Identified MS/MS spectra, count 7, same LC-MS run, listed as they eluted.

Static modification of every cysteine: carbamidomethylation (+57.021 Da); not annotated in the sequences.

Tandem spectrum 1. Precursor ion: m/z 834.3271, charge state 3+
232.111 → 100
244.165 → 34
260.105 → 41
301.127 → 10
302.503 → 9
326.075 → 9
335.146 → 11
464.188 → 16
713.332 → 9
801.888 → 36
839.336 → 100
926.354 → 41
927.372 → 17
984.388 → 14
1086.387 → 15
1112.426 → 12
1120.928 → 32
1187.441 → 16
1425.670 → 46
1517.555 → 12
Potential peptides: {"CVCNTGYKGDGTTCSPYDECR isolated at M+1": "90%"}
Bonds covered: 8 of 20
Neutral mass: 2499.959 Da (M+1 peak)
Assignments: 232.111 a2, 260.105 b2, 335.146 y2, 464.188 y3, 839.336 y6, 926.354 y7, 1086.387 y8, 1112.426 y19-NH3^2+, 1120.928 y19^2+, 1187.441 y9, 1517.555 y13

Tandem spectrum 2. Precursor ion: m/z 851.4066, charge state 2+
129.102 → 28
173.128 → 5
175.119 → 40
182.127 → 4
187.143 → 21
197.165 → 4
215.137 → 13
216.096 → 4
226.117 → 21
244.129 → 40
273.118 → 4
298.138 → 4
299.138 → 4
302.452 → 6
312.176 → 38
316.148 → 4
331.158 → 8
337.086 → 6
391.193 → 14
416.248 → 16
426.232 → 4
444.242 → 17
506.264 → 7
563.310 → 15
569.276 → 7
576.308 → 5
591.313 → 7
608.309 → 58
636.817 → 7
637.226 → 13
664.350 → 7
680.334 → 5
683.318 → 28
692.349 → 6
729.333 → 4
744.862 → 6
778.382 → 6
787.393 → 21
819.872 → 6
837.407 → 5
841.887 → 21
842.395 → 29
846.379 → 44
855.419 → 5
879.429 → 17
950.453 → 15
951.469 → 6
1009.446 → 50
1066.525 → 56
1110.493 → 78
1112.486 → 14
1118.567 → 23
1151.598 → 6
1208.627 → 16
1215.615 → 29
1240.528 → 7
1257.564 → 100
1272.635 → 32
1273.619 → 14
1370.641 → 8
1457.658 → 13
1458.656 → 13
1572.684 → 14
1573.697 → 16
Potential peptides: {"KDSIFTYYNQEHR isolated at M+1": "99%"}
Bonds covered: 11 of 12
Species: Nasonia vitripennis
Neutral mass: 1700.799 Da (M+1 peak)
Assignments: 175.119 y1, 226.117 b2-H2O, 244.129 b2, 298.138 int. DSI-H2O, 312.176 y2, 316.148 int. DSI, 331.158 b3, 416.248 a4, 426.232 b4-H2O, 444.242 b4, 569.276 y4, 591.313 b5, 683.318 y5, 692.349 b6, 729.333 y11^2+, 837.407 b7-H2O, 841.887 parent-H2O^2+, 842.395 parent-NH3^2+, 846.379 y6, 855.419 b7, 1009.446 y7, 1110.493 y8, 1240.528 y9-NH3, 1257.564 y9, 1370.641 y10, 1457.658 y11, 1458.656 y11 13C, 1572.684 y12, 1573.697 y12 13C

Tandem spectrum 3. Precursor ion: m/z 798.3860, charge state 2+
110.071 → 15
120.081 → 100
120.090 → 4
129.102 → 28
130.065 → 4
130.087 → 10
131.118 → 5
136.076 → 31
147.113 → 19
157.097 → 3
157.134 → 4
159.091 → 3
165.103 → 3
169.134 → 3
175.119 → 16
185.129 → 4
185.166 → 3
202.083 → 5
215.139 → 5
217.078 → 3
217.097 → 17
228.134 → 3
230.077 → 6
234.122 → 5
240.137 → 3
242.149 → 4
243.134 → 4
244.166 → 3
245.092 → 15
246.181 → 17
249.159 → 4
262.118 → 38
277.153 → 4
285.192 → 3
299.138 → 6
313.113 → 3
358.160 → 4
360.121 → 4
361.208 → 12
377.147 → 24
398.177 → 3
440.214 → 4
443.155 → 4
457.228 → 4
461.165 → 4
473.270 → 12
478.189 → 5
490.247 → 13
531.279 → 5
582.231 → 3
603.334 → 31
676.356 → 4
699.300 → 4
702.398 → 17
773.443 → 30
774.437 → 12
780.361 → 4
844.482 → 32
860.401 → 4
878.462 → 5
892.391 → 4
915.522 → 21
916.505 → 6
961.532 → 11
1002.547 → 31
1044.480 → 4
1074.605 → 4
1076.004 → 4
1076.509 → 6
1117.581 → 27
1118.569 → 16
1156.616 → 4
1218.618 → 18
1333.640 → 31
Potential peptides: {"FNDTDSAAAVLEDVK isolated at M+1": "99%"}
Bonds covered: 13 of 14
Species: Nasonia vitripennis
Neutral mass: 1594.757 Da (M+1 peak)
Assignments: 120.081 imm. F, 129.102 y1-H2O, 130.087 y1-NH3, 147.113 y1, 202.083 int. ND-CO, 215.139 int. LE-CO, 230.077 int. ND, 234.122 a2, 242.149 int. AAV, 243.134 int. LE, 245.092 b2-NH3, 246.181 y2, 262.118 b2, 358.160 int. LED, 360.121 b3-NH3, 361.208 y3, 377.147 b3, 457.228 int. VLED, 461.165 b4-NH3, 478.189 b4, 490.247 y4, 603.334 y5, 702.398 y6, 773.443 y7, 844.482 y8, 915.522 y9, 1002.547 y10, 1117.581 y11, 1218.618 y12, 1333.640 y13

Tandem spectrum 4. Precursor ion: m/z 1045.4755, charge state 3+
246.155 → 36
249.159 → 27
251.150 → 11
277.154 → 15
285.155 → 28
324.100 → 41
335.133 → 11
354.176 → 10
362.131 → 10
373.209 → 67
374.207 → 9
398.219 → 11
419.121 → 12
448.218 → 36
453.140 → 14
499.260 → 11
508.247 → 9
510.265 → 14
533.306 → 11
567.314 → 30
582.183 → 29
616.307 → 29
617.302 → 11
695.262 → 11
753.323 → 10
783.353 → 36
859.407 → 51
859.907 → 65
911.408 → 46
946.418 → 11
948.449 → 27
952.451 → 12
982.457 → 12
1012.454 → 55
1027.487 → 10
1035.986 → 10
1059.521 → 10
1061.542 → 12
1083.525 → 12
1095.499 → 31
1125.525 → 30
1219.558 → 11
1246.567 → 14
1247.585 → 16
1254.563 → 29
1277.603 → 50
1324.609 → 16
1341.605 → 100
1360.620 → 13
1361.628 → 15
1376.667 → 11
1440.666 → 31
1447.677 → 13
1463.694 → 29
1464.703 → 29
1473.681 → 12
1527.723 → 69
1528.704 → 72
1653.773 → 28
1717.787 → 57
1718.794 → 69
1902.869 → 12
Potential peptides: {"YCEEITFSSIGQPM(+15.99)LNYTAQSWHPEK isolated at M+2": "98%"}
Bonds covered: 14 of 25
Species: Nasonia vitripennis
Neutral mass: 3133.405 Da (M+2 peak)
Assignments: 324.100 b2, 373.209 y3, 419.121 int. CEE, 453.140 b3, 510.265 y4, 582.183 b4, 695.262 b5, 859.407 y14^2+, 859.907 y14^2+ 13C, 982.457 y8, 1083.525 y9, 1095.499 y19^2+, 1219.558 y21^2+, 1246.567 y10, 1360.620 y11, 1361.628 y11 13C, 1473.681 y12, 1717.787 y14, 1718.794 y14 13C, 1902.869 y16

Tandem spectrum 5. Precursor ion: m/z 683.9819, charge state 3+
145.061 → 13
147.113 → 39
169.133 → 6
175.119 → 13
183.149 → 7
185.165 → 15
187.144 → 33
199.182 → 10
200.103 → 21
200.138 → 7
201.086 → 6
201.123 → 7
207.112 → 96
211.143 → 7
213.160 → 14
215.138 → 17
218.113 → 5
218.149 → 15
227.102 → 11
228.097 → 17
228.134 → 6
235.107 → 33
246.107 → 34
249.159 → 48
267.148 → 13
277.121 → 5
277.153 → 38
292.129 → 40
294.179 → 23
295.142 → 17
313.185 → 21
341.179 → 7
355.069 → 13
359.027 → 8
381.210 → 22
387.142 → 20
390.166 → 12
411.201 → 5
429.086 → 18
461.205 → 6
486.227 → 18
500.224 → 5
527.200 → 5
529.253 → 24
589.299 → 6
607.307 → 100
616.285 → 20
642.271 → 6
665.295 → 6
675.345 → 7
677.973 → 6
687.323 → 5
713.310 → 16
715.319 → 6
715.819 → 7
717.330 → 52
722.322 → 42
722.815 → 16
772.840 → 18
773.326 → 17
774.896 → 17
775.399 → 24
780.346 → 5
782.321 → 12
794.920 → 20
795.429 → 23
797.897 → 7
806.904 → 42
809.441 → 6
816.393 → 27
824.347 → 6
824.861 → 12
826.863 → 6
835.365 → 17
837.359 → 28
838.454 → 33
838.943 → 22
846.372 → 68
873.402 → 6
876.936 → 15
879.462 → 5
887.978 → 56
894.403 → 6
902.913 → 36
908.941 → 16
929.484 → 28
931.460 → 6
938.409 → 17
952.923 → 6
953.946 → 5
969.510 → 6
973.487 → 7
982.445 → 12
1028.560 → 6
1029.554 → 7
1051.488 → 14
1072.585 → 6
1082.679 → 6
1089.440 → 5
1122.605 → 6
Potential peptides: {"SGTIFDNILLTDDPEYAK, carrying a calcium ion in place of two protons (+37.947 Da) at an undetermined site": "90%"}
Neutral mass: 2048.924 Da
Assignments: 145.061 b2, 147.113 y1, 200.138 y2-H2O, 201.123 y2-NH3, 218.113 a3, 218.149 y2, 228.097 b3-H2O, 246.107 b3, 341.179 b4-H2O, 381.210 y3, 390.166 int. PEY, 589.299 y5-H2O, 607.307 y5, 677.973 parent-H2O^3+, 772.840 y13^2+, 837.359 y7, 846.372 y14^2+, 894.403 y15-NH3^2+, 902.913 y15^2+, 938.409 y8, 1051.488 y9

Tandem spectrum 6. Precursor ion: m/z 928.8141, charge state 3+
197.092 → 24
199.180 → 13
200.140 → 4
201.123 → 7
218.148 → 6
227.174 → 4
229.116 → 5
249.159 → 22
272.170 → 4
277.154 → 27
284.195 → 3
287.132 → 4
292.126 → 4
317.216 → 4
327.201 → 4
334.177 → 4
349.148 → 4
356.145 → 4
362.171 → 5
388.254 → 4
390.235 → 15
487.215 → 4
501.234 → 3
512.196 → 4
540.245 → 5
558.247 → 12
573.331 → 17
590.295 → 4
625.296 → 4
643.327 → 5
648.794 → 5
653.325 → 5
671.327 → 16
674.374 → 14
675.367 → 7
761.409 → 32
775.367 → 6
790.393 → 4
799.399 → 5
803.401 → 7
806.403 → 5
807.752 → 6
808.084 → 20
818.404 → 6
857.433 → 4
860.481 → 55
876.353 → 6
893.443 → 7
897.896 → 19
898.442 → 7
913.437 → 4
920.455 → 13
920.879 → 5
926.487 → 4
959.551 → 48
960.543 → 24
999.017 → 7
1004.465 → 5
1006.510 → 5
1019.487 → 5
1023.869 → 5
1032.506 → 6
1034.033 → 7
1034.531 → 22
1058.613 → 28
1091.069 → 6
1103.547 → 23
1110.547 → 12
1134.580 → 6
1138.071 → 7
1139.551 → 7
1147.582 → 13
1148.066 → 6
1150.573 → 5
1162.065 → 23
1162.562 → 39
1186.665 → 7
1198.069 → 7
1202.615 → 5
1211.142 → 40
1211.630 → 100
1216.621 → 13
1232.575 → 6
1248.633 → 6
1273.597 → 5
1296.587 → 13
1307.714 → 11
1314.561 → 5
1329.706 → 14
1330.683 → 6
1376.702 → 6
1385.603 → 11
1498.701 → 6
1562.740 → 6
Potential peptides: {"AGSAAEALFNSISASGYQVVVSTGQAVAK isolated at M+1": "95%"}
Bonds covered: 18 of 28
Species: Nasonia vitripennis
Neutral mass: 2783.420 Da (M+1 peak)
Assignments: 200.140 y2-H2O, 201.123 y2-NH3, 218.148 y2, 287.132 b4, 317.216 y3, 327.201 int. QVV, 349.148 int. FNS, 388.254 y4, 487.215 b6, 540.245 b7-H2O, 558.247 b7, 573.331 y6, 653.325 b8-H2O, 671.327 b8, 674.374 y7, 675.367 y13^2+, 761.409 y8, 818.404 b9, 860.481 y9, 926.487 y19^2+, 959.551 y10, 1019.487 b11, 1058.613 y11, 1186.665 y12, 1273.597 b14-NH3

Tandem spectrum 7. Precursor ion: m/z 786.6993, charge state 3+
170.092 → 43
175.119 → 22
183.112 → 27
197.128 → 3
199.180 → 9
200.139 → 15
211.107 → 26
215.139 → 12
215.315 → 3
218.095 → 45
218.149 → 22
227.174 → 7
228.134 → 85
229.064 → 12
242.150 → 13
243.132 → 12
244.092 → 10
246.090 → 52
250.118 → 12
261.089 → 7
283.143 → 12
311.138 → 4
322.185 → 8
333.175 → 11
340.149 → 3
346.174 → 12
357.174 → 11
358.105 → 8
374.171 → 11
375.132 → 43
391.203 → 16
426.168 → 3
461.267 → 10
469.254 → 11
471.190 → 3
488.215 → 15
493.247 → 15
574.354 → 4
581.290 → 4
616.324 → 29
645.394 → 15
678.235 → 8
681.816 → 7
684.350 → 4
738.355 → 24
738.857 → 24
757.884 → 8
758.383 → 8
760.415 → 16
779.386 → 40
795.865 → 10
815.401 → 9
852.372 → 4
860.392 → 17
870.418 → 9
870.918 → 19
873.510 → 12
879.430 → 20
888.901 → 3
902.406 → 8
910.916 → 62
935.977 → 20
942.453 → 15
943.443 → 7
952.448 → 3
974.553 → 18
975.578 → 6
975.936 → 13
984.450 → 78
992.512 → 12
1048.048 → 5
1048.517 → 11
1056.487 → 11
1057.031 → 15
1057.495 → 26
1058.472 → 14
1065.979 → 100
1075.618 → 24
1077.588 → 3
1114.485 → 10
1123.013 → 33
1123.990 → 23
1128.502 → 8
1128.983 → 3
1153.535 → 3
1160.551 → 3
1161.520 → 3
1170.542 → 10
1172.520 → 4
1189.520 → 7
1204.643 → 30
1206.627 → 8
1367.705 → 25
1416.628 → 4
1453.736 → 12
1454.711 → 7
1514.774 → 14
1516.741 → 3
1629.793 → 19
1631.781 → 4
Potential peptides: {"LNYFTEDIGLNNYYFFFR with a sodium ion in place of a proton (+21.982 Da) (unlocalised)": "90%"}
Species: Nasonia vitripennis
Neutral mass: 2357.076 Da
Assignments: 175.119 y1, 200.139 a2, 211.107 b2-NH3, 228.134 b2, 283.143 int. YF-CO, 311.138 int. YF, 322.185 y2, 374.171 b3-NH3, 391.203 b3, 469.254 y3, 616.324 y4, 779.386 y5, 795.865 y12^2+, 860.392 y13^2+, 902.406 y14-NH3^2+, 910.916 y14^2+, 942.453 y6, 975.936 y15-NH3^2+, 984.450 y15^2+, 1056.487 y7, 1065.979 y16^2+, 1114.485 y17-NH3^2+, 1123.013 y17^2+, 1170.542 y8, 1416.628 b12, 1453.736 y11

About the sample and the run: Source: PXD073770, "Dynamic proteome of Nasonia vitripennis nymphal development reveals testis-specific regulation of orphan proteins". Biological source: Nasonia vitripennis. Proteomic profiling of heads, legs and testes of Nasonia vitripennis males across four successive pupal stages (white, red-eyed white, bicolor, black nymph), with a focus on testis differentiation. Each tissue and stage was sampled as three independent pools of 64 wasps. Proteolysis: trypsin. Instrument | Q Exactive HF.